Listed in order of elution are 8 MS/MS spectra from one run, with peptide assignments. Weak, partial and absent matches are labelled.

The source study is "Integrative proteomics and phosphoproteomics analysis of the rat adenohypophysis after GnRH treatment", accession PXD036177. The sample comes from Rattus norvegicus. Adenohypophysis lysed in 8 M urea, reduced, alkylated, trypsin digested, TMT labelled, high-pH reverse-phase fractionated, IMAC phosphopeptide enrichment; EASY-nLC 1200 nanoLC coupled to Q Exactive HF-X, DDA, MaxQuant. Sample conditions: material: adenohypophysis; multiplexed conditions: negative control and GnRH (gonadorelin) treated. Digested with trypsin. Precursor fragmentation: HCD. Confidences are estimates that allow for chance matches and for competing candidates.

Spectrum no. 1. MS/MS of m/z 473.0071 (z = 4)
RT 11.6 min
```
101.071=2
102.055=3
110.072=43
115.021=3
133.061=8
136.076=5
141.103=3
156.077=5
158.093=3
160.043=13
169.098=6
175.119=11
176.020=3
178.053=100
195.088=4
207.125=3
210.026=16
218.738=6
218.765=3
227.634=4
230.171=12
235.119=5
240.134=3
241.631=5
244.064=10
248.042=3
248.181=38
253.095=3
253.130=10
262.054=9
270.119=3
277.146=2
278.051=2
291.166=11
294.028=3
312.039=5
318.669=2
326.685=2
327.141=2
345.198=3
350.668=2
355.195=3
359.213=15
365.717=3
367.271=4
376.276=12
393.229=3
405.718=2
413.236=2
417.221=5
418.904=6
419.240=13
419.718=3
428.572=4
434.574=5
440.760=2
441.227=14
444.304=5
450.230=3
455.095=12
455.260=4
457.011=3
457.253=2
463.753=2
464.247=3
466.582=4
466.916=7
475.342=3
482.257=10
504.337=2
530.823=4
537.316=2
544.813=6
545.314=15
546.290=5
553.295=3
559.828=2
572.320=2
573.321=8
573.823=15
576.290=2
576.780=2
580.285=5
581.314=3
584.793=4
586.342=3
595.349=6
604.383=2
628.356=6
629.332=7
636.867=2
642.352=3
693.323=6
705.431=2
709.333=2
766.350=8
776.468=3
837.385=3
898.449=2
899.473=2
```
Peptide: (tmt)-DHAM(ox)EDPDK(tmt)K(tmt) [0.90]
Formula: C72[13C]12H136N17[15N]3O26S
Measured neutral mass: 1887.999 Da
Annotated peaks: Imm-E 102.055, Imm-H 110.072, intact tag 230.171, b(2)^2 241.631, b(3)^2 277.146, b(1) 345.198, b(4)^2 350.668, y(2)^2 367.271, y(1) 376.276, precursor-CH4SO^4 457.011, b(2)-H2O 464.247, b(2) 482.257, y(5)^2 530.823, b(3) 553.295, y(6)-H2O^2 586.342, y(6)^2 595.349
Likely also present: (tmt)-VDHAGEYGANR, 3+, precursor 473.24. Ions: y(1) 175.119, y(4) 417.221, y(5) 580.285, y(6) 709.333, y(7) 766.350, y(8) 837.385

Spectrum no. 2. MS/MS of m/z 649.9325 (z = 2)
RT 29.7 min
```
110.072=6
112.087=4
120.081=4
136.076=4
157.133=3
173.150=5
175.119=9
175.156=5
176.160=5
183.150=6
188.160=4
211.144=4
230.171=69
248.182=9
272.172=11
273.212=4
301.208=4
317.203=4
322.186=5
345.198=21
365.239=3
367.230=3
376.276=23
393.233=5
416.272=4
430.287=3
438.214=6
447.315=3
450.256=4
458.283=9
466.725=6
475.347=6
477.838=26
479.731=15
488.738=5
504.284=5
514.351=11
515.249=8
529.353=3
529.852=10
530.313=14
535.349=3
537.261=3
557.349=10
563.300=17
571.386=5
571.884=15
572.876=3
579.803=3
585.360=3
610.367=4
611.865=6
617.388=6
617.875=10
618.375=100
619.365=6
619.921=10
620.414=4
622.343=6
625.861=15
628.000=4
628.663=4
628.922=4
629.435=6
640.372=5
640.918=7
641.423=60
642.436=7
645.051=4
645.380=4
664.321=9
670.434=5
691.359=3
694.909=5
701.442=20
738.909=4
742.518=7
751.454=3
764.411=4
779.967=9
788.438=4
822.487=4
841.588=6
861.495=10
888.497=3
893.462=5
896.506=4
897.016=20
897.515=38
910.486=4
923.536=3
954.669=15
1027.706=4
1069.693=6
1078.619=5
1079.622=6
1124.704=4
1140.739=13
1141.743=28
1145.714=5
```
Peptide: (tmt)-DLVLK(tmt)PR [0.99]
Formula: C54[13C]8H109N13[15N]2O14
Measured neutral mass: 1297.850 Da
Annotated peaks: Imm-R-NH3 112.087, y(1) 175.119, intact tag 230.171, y(2) 272.172, a(1) 317.203, b(1) 345.198, a(2) 430.287, b(2) 458.283, y(6)^2 477.838, b(5)^2 514.351, a(3) 529.353, b(3) 557.349, y(3) 629.435, precursor-NH3^2 641.423, a(4) 642.436, b(4) 670.434, y(4) 742.518, y(5) 841.588, y(6) 954.669, b(5) 1027.706

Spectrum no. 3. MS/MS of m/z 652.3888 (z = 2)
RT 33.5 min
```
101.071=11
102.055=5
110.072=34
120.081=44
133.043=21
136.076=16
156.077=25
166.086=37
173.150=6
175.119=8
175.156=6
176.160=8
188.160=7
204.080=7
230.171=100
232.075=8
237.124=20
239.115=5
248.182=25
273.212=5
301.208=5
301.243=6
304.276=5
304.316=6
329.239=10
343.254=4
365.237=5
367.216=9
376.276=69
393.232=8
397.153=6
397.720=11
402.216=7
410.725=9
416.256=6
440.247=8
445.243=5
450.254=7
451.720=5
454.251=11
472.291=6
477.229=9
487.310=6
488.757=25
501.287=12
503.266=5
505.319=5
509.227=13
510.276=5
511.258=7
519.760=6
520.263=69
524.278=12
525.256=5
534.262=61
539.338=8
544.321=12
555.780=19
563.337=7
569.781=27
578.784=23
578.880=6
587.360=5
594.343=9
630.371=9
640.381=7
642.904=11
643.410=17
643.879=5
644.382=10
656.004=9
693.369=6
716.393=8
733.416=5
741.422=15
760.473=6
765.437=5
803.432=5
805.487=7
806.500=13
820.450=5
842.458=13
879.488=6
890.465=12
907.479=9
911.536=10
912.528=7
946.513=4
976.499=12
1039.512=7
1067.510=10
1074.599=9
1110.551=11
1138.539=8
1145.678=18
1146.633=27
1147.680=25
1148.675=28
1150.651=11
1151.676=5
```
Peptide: (tmt)-YGLTTYK(tmt) [0.90]
Formula: C56[13C]8H100N10[15N]2O16
Measured neutral mass: 1302.763 Da
Annotated peaks: Imm-Y 136.076, intact tag 230.171, a(1) 365.237, y(1) 376.276, b(1) 393.232, b(2) 450.254, y(2) 539.338, b(3) 563.337, y(3) 640.381, b(5) 765.437, y(6) 911.536

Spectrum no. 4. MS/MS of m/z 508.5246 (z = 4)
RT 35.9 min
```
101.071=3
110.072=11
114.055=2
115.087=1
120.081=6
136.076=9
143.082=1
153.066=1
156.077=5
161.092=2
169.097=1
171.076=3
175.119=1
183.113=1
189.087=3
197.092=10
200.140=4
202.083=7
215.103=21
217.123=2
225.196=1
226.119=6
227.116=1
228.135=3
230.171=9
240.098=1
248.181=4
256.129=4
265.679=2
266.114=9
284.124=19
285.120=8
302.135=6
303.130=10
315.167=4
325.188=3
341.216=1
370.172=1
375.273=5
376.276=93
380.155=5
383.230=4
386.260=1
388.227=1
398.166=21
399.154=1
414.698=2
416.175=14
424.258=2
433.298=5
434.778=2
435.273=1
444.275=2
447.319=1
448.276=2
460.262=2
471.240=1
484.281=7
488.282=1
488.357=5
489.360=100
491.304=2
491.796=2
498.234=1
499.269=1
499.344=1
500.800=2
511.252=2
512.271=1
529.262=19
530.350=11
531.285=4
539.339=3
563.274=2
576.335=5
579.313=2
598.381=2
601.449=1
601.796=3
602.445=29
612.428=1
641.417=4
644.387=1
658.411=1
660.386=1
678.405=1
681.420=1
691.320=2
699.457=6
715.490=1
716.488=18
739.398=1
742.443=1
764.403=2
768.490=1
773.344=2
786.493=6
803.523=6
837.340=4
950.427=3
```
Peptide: (tmt)-M(ox)ADC(cam)GGLPQVVQPGK(tmt) [0.70]; something else [0.30]
Measured neutral mass: 2030.069 Da
Annotated peaks: Imm-Q 101.071, intact tag 230.171, y(3)^2 265.679, y(1) 376.276, y(2) 433.298, b(3)-CH4SO 499.269, y(3) 530.350, b(3) 563.274, y(4) 658.411, b(6)-CH4SO 773.344, b(6) 837.340, b(7) 950.427

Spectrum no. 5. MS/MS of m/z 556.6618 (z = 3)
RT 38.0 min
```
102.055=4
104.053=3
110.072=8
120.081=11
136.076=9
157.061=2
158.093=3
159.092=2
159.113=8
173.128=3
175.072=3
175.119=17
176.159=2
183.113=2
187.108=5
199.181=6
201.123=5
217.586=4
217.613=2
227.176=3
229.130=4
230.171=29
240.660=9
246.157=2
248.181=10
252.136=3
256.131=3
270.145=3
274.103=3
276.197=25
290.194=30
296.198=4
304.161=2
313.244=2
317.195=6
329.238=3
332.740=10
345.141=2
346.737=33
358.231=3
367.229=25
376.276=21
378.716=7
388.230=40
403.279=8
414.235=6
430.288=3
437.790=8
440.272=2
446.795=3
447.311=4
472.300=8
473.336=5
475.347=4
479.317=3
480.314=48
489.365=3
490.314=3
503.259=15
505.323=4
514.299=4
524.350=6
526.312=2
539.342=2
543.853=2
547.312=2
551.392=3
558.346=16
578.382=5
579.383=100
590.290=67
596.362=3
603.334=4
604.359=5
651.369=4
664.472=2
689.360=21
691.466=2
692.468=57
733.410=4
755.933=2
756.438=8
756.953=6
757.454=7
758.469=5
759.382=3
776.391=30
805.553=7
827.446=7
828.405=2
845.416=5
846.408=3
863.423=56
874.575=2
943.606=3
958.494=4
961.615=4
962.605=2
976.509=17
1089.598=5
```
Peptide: (tmt)-HLVILSSVSDAAAR [0.99]
Formula: C70[13C]4H127N20[15N]O22
Measured neutral mass: 1666.964 Da
Annotated peaks: Imm-H 110.072, int. SS-H2O 157.061, y(1)-NH3 158.093, int. SV-CO 159.113, int. LS-CO 173.128, int. SS 175.072, y(1) 175.119, int. LS-H2O 183.113, int. SV 187.108, int. IL-CO 199.181, int. LS 201.123, int. IL 227.176, y(2)-NH3 229.130, intact tag 230.171, b(2)^2 240.660, y(2) 246.157, y(5)^2 252.136, int. SDA 274.103, b(3)^2 290.194, y(3) 317.195, int. SDAA 345.141, b(4)^2 346.737, b(1) 367.229, y(4) 388.230, b(5)^2 403.279, b(6)-H2O^2 437.790, b(6)^2 446.795, b(2) 480.314, b(7)^2 490.314, y(5) 503.259, a(3) 551.392, b(3) 579.383, y(6) 590.290, a(4) 664.472, y(7) 689.360, b(4) 692.468, y(8) 776.391, b(5) 805.553, y(9)-H2O 845.416, y(9) 863.423, b(6)-H2O 874.575, y(10)-H2O 958.494, y(10) 976.509, y(11) 1089.598

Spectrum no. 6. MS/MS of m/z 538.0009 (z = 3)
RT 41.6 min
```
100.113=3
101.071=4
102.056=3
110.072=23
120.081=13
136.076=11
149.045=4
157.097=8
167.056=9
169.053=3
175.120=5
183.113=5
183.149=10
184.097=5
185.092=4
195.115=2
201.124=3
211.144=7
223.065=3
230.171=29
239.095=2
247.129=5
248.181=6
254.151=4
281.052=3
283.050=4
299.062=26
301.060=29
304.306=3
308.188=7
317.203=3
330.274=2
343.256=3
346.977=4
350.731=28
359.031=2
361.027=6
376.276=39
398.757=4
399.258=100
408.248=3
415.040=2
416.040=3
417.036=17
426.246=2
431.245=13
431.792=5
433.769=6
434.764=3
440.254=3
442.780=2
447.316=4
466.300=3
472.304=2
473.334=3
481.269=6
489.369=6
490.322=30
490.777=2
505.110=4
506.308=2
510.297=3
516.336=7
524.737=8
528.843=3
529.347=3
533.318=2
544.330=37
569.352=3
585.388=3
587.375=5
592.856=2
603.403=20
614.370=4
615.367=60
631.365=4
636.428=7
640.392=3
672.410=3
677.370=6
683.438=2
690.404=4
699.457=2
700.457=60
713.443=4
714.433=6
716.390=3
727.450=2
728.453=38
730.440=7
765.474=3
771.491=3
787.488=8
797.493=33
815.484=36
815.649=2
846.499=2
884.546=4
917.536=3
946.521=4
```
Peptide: (tmt)-SNLALSPPLNK(tmt) [0.99]
Formula: C67[13C]8H128N16[15N]2O20
Measured neutral mass: 1610.981 Da
Annotated peaks: int. SP-CO 157.097, int. LS-H2O 183.113, int. PL-CO 183.149, int. SP 185.092, int. PP 195.115, int. LS 201.124, int. PL 211.144, intact tag 230.171, b(1) 317.203, y(4)^2 350.731, y(1) 376.276, y(5)^2 399.258, b(2) 431.245, y(6)-H2O^2 433.769, y(2) 490.322, a(3) 516.336, b(3) 544.330, a(4) 587.375, y(3) 603.403, b(4) 615.367, y(4) 700.457, b(5) 728.453, a(6) 787.488, b(6) 815.484, y(6) 884.546

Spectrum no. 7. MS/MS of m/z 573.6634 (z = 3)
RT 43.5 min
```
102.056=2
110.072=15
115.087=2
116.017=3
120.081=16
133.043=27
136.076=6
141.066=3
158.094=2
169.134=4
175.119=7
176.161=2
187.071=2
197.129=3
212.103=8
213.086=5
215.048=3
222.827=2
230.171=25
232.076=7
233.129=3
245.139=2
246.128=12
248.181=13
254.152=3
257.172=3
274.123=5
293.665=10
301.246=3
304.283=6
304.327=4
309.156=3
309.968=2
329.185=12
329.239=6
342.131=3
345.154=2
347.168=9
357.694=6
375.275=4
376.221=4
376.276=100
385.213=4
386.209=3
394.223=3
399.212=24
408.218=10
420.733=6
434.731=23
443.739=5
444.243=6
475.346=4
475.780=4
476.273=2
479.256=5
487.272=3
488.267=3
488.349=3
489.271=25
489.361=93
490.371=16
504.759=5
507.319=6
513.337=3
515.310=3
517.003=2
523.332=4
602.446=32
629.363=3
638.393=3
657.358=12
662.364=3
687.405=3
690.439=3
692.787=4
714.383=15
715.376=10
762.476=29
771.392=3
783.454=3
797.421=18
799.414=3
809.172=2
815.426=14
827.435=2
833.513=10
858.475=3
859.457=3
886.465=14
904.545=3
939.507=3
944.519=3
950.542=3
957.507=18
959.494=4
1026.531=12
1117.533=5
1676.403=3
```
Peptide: (tmt)-VC(cam)PAGTAAC(cam)LLK(tmt) [0.99]
Formula: C69[13C]8H133N17[15N]2O20S2
Measured neutral mass: 1717.968 Da
Annotated peaks: Imm-C(cam) 133.043, intact tag 230.171, int. AC(cam) 232.076, int. C(cam)L-CO 246.128, int. C(cam)L 274.123, a(1) 301.246, b(1) 329.239, y(1) 376.276, b(2) 489.271, y(2) 489.361, y(3) 602.446, a(4) 629.363, b(4) 657.358, b(5) 714.383, y(4) 762.476, b(6)-H2O 797.421, b(6) 815.426, y(5) 833.513, a(7) 858.475, b(7) 886.465, y(6) 904.545, b(8) 957.507, b(9) 1117.533

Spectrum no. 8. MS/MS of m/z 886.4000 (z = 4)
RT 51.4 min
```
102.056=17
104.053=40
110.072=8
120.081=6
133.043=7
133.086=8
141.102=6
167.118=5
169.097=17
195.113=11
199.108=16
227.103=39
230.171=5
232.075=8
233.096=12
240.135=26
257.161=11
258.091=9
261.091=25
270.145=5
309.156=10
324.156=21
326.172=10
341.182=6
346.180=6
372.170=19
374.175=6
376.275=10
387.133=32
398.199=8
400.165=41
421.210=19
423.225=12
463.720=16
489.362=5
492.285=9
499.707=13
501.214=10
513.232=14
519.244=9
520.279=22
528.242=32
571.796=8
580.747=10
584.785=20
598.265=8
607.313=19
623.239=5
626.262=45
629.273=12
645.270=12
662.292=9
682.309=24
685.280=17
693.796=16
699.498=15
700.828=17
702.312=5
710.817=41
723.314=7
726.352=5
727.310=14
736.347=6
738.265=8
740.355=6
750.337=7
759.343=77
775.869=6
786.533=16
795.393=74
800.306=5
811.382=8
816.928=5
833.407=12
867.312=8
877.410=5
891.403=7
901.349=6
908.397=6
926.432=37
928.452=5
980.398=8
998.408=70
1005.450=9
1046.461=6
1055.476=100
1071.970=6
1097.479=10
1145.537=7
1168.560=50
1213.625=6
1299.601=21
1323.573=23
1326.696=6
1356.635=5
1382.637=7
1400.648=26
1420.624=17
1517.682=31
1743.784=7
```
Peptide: (tmt)-C(cam)EYLMELMTPAAC(cam)PEPPPEVPTDGDHDEL [0.99]
Formula: C149[13C]4H233N34[15N]O53S4
Measured neutral mass: 3541.571 Da
Annotated peaks: Imm-E 102.056, Imm-M 104.053, Imm-H 110.072, Imm-C(cam) 133.043, int. PA-CO 141.102, int. PP-CO 167.118, int. PA 169.097, int. PP 195.113, int. TP 199.108, int. PE 227.103, intact tag 230.171, int. AC(cam) 232.075, int. MT 233.096, int. PAA 240.135, int. C(cam)P 258.091, int. ME 261.091, int. TPA 270.145, int. PEP 324.156, int. PEV 326.172, int. TPAA 341.182, int. LMT 346.180, int. LME 374.175, int. C(cam)PE 387.133, int. PAAC(cam) 400.165, int. PEPP 421.210, int. PPEV 423.225, y(9)^2 499.707, y(4) 513.232, b(2) 519.244, int. PPPEV 520.279, int. PTDGDH 623.239, int. PAAC(cam)PE 626.262, y(12)^2 662.292, b(3) 682.309, y(6) 685.280, y(13)^2 710.817, y(14)-H2O^2 750.337, y(14)^2 759.343, b(4) 795.393, y(7) 800.306, y(8) 901.349, b(5) 926.432, y(9)-H2O 980.398, y(9) 998.408, b(6) 1055.476, y(20)^2 1071.970, y(10) 1097.479, b(7) 1168.560, b(8) 1299.601, y(12) 1323.573, b(9)-H2O 1382.637, b(9) 1400.648, y(13) 1420.624, y(14) 1517.682, y(16) 1743.784